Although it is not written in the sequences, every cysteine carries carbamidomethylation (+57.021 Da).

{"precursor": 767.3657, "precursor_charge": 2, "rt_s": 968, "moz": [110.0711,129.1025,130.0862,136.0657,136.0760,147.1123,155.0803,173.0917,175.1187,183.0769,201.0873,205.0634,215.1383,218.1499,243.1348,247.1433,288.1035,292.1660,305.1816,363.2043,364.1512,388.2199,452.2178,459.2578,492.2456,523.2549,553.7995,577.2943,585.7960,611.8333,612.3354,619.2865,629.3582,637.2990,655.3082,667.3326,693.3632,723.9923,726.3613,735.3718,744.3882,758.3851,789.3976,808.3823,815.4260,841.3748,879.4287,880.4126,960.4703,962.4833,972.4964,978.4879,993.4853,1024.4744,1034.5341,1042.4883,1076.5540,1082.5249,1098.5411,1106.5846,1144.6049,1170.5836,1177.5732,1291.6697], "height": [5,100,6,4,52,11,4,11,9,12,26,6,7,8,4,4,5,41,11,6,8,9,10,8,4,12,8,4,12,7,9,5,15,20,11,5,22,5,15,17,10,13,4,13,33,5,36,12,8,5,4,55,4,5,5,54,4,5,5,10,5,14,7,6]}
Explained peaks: 147.1123: y(1) +K, 218.1499: y(2) +A, 305.1816: y(3) +S, 452.2178: y(4) +M(+15.99), 523.2549: y(5) +A, 693.3632: y(7) +GL, 808.3823: y(8) +D, 879.4287: y(9) +A, 1042.4883: y(10) +Y, 1170.5836: y(11) +K, 585.7960: y(11)²⁺, 667.3326: y(12)²⁺ +Y, 201.0873: b(2) +EA, 364.1512: b(3) +Y, 492.2456: b(4) +K, 655.3082: b(5) +Y, 841.3748: b(7) +AD, 1082.5249: b(10) +GLA, 129.1025: y(1)-H2O, 130.0862: y(1)-NH3, 388.2199: y(4)-CH4SO, 459.2578: y(5)-CH4SO, 629.3582: y(7)-CH4SO, 744.3882: y(8)-CH4SO, 815.4260: y(9)-CH4SO, 978.4879: y(10)-CH4SO, 1024.4744: y(10)-H2O, 1106.5846: y(11)-CH4SO, 553.7995: y(11)-CH4SO²⁺, 183.0769: b(2)-H2O, 637.2990: b(5)-H2O, 173.0917: a(2), 735.3718: precursor-CH4SO²⁺, 292.1660: internal-YK, 363.2043: internal-AYK, 136.0760: Y immonium
Candidates, best first:
#1 EAYKYADGLAM(+15.99)SAK: 0.99
Monoisotopic mass: 1532.7181 Da | Mass error: -0.8 ppm | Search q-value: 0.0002 | Protein: Tryptophanase (tnaA, Q9KN05) | Taxon: Vibrio cholerae | Observed mass: 1532.717 Da | Residues whose order the peaks leave open: E1-A2, G8-L9

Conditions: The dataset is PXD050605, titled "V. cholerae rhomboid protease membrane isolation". Taxon: Vibrio cholerae O1 biovar El Tor str. N16961. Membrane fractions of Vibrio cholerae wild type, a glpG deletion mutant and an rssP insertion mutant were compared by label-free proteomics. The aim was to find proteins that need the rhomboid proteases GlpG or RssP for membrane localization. Sample conditions: strain: N16961; material: membrane fraction; fraction: gel band 10. The digestion used trypsin. Run on Orbitrap Fusion Lumos.